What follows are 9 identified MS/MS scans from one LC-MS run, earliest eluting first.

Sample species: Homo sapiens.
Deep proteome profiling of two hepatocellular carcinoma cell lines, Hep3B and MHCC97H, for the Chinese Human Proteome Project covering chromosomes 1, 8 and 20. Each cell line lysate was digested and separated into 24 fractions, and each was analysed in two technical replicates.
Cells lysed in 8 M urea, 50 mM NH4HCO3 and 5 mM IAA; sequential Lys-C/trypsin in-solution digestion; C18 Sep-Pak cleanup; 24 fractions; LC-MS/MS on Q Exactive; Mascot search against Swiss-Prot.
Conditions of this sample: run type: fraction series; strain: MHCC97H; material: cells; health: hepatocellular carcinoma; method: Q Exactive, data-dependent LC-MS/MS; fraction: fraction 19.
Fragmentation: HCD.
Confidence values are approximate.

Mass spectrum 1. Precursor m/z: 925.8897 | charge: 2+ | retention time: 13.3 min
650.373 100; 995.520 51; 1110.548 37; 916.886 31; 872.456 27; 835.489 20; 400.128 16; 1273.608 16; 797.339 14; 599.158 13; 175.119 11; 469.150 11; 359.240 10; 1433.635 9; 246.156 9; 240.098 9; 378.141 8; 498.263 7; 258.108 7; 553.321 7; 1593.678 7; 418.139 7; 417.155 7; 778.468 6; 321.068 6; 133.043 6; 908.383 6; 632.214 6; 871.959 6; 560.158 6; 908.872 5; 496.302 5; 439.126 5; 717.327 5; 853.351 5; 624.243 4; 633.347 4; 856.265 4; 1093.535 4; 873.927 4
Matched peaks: 650.373 is y6; 995.520 is y9; 1110.548 is y10; 916.886 is p-H2O(2+); 835.489 is y8; 400.128 is b3-H2O; 1273.608 is y11; 797.339 is y13(2+); 599.158 is internal C(+57.02)C(+57.02)YN(+0.98); 175.119 is y1; 359.240 is y3; 1433.635 is y12; 246.156 is y2; 240.098 is b2-H2O; 498.263 is y9(2+); 258.108 is b2; 553.321 is y5; 1593.678 is y13; 418.139 is b3; 778.468 is y7; 321.068 is internal C(+57.02)C(+57.02); 133.043 is Imm-C(cam); 560.158 is b4-H2O; 496.302 is y4; 439.126 is internal C(+57.02)YN(+0.98); 717.327 is y12(2+); 633.347 is y6-NH3; 856.265 is b6
Leading candidate: EQC(+57.02)C(+57.02)YN(+0.98)C(+57.02)GKPGHLAR (0.99)
Modifications: carbamidomethylation on C3, carbamidomethylation on C4, deamidation on N6 and carbamidomethylation on C7 | Protein match: CCHC-type zinc finger nucleic acid binding protein (CNBP, P62633) | Neutral mass: 1849.765 Da

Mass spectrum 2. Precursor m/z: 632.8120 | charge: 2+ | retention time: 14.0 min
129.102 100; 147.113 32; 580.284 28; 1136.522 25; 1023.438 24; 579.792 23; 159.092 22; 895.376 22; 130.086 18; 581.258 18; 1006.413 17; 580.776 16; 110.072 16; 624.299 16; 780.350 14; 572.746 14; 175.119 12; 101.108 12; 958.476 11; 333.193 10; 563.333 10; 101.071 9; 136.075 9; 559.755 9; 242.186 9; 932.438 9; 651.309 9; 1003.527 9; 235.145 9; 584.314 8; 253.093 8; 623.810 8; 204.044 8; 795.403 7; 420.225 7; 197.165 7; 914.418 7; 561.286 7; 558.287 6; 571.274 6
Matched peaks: 129.102 is y1-H2O; 147.113 is y1; 1136.522 is y10; 1023.438 is y9; 159.092 is Imm-W; 895.376 is y8; 130.086 is y1-NH3; 1006.413 is y9-NH3; 624.299 is p-NH3(2+); 780.350 is y7; 101.108 is a1; 333.193 is y2; 101.071 is Imm-Q; 559.755 is b10(2+); 242.186 is b2; 932.438 is b9; 651.309 is y6; 623.810 is p-H2O(2+); 420.225 is y3; 914.418 is b9-H2O
Leading candidate: KLQDEGSSSWK (0.99)
Modifications: none | Protein match: Acetyl-coenzyme A transporter 1 (SLC33A1, O00400) | Neutral mass: 1263.609 Da

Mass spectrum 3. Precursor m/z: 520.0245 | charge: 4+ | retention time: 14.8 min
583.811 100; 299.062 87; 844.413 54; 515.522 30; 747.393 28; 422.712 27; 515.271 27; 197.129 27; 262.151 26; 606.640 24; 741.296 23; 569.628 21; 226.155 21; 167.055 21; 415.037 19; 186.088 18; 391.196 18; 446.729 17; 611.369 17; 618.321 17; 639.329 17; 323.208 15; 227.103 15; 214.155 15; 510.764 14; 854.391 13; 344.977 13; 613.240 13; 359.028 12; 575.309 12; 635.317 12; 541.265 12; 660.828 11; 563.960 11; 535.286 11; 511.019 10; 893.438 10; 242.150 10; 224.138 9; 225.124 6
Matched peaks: 583.811 is y10(2+); 844.413 is y7; 515.522 is p-NH3(4+); 422.712 is y7(2+); 515.271 is p-H2O(4+); 262.151 is y2; 569.628 is y15(3+); 226.155 is internal PK; 186.088 is internal QG; 391.196 is y3; 446.729 is b8-H2O(2+); 618.321 is y5; 639.329 is y11-H2O(2+); 323.208 is internal PPK; 227.103 is internal PE; 214.155 is a2; 635.317 is b6-H2O; 535.286 is y9(2+); 893.438 is b8-NH3; 242.150 is b2; 224.138 is b2-H2O; 225.124 is b2-NH3
Leading candidate: QLQGPEKEPPKPEQVESR isolated at M+1 (0.90)
Modifications: none | Protein match: Perilipin-3 (PLIN3, O60664) | Neutral mass: 2076.069 Da (M+1 peak)

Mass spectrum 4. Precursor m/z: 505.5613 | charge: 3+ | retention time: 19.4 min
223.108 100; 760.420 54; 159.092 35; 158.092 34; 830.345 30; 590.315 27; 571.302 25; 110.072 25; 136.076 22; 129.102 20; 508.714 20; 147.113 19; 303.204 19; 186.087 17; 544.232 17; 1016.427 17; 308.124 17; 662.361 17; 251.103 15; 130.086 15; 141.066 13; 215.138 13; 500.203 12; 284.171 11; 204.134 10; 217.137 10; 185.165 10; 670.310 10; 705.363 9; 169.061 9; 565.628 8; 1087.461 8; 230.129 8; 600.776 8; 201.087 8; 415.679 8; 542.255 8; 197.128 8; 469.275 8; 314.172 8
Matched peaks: 159.092 is Imm-W; 158.092 is a2; 830.345 is y6; 110.072 is Imm-H; 129.102 is y1-H2O; 508.714 is y7(2+); 147.113 is y1; 186.087 is b2; 544.232 is y8(2+); 1016.427 is y7; 130.086 is y1-NH3; 500.203 is y7-NH3(2+); 284.171 is y2; 670.310 is y5; 169.061 is b2-NH3; 1087.461 is y8; 600.776 is y9(2+); 201.087 is internal AE; 415.679 is y6(2+); 542.255 is y4; 314.172 is internal AEL
Leading candidate: NAELAWC(+57.02)QEEHK (0.99)
Modifications: carbamidomethylation on C7 | Protein match: 2-oxoglutarate dehydrogenase complex component E1 (OGDH, Q02218) | Neutral mass: 1513.662 Da

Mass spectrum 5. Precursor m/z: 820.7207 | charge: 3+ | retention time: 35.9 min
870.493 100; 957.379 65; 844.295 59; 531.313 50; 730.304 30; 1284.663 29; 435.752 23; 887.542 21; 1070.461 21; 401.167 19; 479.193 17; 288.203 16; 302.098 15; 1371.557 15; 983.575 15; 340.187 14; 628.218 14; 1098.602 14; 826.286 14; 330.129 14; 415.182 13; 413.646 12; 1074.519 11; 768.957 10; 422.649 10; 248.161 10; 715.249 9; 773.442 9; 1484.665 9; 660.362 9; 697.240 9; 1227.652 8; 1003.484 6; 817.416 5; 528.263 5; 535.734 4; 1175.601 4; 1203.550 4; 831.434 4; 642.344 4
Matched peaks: 870.493 is y8; 531.313 is y5; 1284.663 is y12; 435.752 is y8(2+); 302.098 is internal GDE; 983.575 is y9; 340.187 is internal PLE; 1098.602 is y10; 415.182 is internal LGED; 248.161 is y2; 773.442 is y7; 660.362 is y6; 1227.652 is y11; 642.344 is y6-H2O
Leading candidate: (+42.01)-M(+15.99)GDEGGESELLGEDLPLEPSVTK (0.90)
Modifications: acetylation on the N-terminus and oxidation on M1 | Protein match: C-Jun-amino-terminal kinase-interacting protein 4 (SPAG9, O60271) | Neutral mass: 2459.140 Da

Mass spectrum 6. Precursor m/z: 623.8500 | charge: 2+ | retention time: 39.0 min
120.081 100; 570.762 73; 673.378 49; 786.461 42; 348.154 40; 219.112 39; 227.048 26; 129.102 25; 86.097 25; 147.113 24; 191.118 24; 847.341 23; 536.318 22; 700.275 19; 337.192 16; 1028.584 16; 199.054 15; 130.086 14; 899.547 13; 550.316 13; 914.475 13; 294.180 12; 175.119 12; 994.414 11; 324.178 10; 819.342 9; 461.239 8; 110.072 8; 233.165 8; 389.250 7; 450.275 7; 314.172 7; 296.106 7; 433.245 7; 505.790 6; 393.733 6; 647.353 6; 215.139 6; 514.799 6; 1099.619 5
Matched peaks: 120.081 is Imm-F; 673.378 is y5; 786.461 is y6; 348.154 is b3; 219.112 is b2; 86.097 is Imm-L/I; 191.118 is a2; 536.318 is y4; 337.192 is y5(2+); 1028.584 is y8; 899.547 is y7; 550.316 is y9(2+); 175.119 is y1; 461.239 is b4; 110.072 is Imm-H; 389.250 is y3; 450.275 is y7(2+); 314.172 is internal AEI; 433.245 is a4; 505.790 is y8-H2O(2+); 393.733 is y6(2+); 215.139 is internal TL; 514.799 is y8(2+); 1099.619 is y9
Leading candidate: FAEILHFTLR (0.99)
Modifications: none | Neutral mass: 1245.685 Da

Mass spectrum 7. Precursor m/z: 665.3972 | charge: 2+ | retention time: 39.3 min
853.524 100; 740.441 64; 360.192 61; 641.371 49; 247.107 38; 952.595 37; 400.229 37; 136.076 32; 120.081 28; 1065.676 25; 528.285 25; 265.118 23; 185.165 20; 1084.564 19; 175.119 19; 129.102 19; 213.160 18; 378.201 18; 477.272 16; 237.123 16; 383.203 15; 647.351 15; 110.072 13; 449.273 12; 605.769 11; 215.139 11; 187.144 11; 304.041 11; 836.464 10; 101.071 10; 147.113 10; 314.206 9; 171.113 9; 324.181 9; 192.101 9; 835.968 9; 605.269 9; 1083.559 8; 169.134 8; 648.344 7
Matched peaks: 853.524 is y7; 740.441 is y6; 360.192 is b3-H2O; 641.371 is y5; 247.107 is b2-H2O; 952.595 is y8; 400.229 is y3; 136.076 is Imm-Y; 1065.676 is y9; 528.285 is y4; 265.118 is b2; 185.165 is internal LV-CO; 175.119 is y1; 213.160 is internal LV; 378.201 is b3; 477.272 is b4; 237.123 is a2; 383.203 is y3-NH3; 449.273 is a4; 215.139 is internal TL; 187.144 is internal TL-CO; 101.071 is Imm-Q; 314.206 is internal TLV
Leading candidate: YTLVLVLQPQR (0.99)
Modifications: none | Protein match: Oxidized purine nucleoside triphosphate hydrolase (NUDT1, P36639) | Neutral mass: 1328.780 Da

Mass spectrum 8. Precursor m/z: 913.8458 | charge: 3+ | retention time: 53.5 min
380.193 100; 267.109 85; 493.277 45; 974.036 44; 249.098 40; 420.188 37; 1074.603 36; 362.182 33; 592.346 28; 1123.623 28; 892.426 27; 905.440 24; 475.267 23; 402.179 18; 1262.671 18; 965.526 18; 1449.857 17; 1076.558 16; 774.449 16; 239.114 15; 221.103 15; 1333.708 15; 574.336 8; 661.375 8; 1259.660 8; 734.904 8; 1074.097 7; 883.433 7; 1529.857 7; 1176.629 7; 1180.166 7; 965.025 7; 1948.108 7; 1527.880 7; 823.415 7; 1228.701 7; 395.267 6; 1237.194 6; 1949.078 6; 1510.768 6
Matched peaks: 380.193 is b3; 267.109 is b2; 493.277 is b4; 974.036 is y17(2+); 249.098 is b2-H2O; 420.188 is y3; 1074.603 is y19(2+) isotope; 362.182 is b3-H2O; 592.346 is b5; 1123.623 is y20(2+); 475.267 is b4-H2O; 402.179 is y3-H2O; 965.526 is y17-NH3(2+); 774.449 is b7-H2O; 239.114 is a2; 574.336 is b5-H2O; 1259.660 is y11; 1074.097 is y19(2+); 1180.166 is y21(2+); 965.025 is y17-H2O(2+); 1228.701 is b22(2+); 1510.768 is y13
Leading candidate: EHLLVSIPLLINHLQAESIVVHTY isolated at M+1 (0.90)
Modifications: none | Protein match: Exportin-2 (CSE1L, P55060) | Neutral mass: 2738.516 Da (M+1 peak)

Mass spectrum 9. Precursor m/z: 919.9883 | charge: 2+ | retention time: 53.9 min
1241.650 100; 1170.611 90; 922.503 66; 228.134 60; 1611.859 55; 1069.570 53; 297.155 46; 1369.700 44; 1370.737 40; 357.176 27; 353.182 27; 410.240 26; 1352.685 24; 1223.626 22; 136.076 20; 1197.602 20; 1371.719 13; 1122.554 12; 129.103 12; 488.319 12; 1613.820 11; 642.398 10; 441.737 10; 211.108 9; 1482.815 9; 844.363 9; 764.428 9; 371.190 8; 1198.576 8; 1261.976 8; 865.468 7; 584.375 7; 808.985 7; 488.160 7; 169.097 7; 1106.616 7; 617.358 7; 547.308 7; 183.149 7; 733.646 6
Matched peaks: 1241.650 is y11; 1170.611 is y10; 922.503 is y8; 1069.570 is y9; 1369.700 is y12; 357.176 is b3; 1352.685 is y12-NH3; 1223.626 is y11-H2O; 488.319 is y4; 1482.815 is y13; 764.428 is y6; 865.468 is y7; 617.358 is y5
Leading candidate: (+42.01)-VQSLQATFGTFESILR (0.99)
Modifications: acetylation on the N-terminus | Protein match: Cytoskeleton-associated protein 4 (CKAP4, Q07065) | Neutral mass: 1837.962 Da